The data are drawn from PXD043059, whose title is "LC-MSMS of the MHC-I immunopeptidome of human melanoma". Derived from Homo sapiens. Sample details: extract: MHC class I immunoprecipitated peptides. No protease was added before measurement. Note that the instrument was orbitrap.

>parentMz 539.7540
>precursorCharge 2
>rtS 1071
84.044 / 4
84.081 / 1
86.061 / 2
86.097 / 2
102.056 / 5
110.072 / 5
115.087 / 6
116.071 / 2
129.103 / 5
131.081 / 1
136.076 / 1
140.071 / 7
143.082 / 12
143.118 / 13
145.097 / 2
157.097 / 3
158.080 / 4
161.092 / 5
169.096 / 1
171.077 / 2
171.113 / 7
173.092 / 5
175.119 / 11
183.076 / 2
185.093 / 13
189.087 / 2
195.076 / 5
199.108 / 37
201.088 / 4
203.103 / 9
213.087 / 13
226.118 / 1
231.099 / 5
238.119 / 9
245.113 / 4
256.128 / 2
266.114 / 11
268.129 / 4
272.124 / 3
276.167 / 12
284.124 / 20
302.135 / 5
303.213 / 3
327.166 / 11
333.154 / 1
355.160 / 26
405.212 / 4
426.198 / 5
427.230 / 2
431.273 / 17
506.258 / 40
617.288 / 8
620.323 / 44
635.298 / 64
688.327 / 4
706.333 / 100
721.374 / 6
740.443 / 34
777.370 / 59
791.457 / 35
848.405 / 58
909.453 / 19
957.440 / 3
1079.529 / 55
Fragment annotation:
y1 175.119
y2 276.167
y3 405.212
y4 506.258
y5 635.298
y6 706.333
y7 777.370
y8 848.405
b2 231.099
b3 302.135
y5-H2O 617.288
y6-H2O 688.327
b2-H2O 213.087
b3-H2O 284.124
b4-H2O 355.160
b5-H2O 426.198
a1 102.056
a2 203.103
int AA-CO 115.087
int AA 143.082
int TA-CO 145.097
int TA 173.092
int AE-H2O 183.076
int AE 201.088
int AAE 272.124
imm. E-H2O 84.044
Putative IDs: {"ETAAAETETR": "very strong"}
Modifications: none
Theoretical neutral mass: 1077.4938 Da
Precursor error: -0.4 ppm
Intensity explained: 56%
Bond coverage: 8 of 9
Protein match: Neurosecretory protein VGF (VGF, O15240)
Protein positions: 179-188
Species: Homo sapiens
Measured neutral mass: 1077.493 Da
Stretches of unproven order: E1-T2